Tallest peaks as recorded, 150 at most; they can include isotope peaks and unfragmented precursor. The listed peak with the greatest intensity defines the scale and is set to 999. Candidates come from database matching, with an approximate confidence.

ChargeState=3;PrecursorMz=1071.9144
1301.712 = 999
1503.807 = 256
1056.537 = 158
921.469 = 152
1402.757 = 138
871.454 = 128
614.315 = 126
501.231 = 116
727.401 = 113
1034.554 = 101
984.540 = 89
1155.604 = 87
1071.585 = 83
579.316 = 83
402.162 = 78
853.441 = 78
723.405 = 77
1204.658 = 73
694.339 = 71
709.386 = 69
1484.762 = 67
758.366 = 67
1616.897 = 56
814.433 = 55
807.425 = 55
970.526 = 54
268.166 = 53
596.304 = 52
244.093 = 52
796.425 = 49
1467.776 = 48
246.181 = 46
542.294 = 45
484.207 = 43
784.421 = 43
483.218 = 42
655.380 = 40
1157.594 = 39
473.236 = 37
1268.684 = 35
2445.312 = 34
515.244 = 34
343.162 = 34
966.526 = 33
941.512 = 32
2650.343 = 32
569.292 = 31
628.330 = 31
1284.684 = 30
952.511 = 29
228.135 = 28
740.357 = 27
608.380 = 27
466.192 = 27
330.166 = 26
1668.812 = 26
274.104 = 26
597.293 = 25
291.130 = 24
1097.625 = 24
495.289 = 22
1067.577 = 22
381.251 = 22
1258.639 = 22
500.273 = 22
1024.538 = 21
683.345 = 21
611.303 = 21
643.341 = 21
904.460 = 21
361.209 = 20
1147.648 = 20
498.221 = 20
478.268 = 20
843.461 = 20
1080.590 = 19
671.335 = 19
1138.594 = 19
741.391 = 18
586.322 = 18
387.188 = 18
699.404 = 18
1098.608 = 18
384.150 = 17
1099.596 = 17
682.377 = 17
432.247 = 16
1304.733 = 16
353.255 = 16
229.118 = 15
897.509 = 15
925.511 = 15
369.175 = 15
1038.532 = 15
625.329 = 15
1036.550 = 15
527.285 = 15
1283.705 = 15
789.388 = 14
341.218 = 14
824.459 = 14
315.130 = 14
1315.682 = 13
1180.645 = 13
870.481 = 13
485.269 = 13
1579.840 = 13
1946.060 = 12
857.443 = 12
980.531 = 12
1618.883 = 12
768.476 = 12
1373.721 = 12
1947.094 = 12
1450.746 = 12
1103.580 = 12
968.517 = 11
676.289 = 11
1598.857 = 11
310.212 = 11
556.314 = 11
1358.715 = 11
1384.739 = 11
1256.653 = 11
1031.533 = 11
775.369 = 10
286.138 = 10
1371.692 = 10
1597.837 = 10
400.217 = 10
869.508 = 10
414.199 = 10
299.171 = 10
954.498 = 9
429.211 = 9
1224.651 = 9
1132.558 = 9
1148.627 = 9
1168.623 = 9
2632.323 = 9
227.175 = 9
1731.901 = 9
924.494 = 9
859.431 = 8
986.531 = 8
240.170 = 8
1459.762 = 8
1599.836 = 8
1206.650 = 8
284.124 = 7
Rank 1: SADQVLLSGVQGITDLITTPGLINLDFADVK (near certain)
PTMs: none | Calculated mass: 3212.7180 Da | Mass error: +1.0 ppm | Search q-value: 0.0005 | Protein: Cell division protein FtsZ (ftsZ, A0ABY3Z883) | Location: 182-212 | Neutral mass: 3212.721 Da
Identified fragments:
ion	m/z
internal LL	227.175
internal QV	228.135
internal DL	229.118
internal DQ	244.093
y_2	246.181
internal PGL	268.166
b_3	274.104
internal ADV	286.138
internal QGI	299.171
internal ADQ	315.130
internal ITD	330.166
internal QVL	341.218
internal DQV	343.162
y_3	361.209
internal PGLI	381.251
b_4-H2O	384.150
internal GITD	387.188
internal QGIT	400.217
b_4	402.162
internal ADQV	414.199
y_4	432.247
a_5	473.236
b_5-H2O	483.218
b_5-NH3	484.207
internal PGLIN	495.289
b_5	501.231
y_5	579.316
a_6	586.322
b_6-H2O	596.304
b_6-NH3	597.293
internal PGLINL	608.380
b_6	614.315
y_6	694.339
a_7	699.404
b_7-H2O	709.386
b_7	727.401
b_8-H2O	796.425
y_7	807.425
b_8	814.433
a_9	843.461
b_9-H2O	853.441
b_9	871.454
y_8	921.469
b_10-H2O	952.511
b_10	970.526
y_9	1034.554
y_10	1147.648
b_12	1155.604
y_11	1204.658
b_13	1268.684
y_12-H2O	1283.705
y_12-NH3	1284.684
y_12	1301.712
y_13-H2O	1384.739
y_13	1402.757
b_15	1484.762
y_14	1503.807
b_16-H2O	1579.840
b_16	1597.837
y_15	1616.897
y_18	1946.060

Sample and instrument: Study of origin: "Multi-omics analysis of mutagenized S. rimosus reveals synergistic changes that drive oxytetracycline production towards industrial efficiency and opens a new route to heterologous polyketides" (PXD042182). The sample under study is from Streptomyces rimosus subsp. rimosus. Conditions of this sample: material: cells. Proteins were proteolysed with trypsin. Source instrument: Q Exactive HF. Charge deconvolution was applied to those fragments whose charge was readable.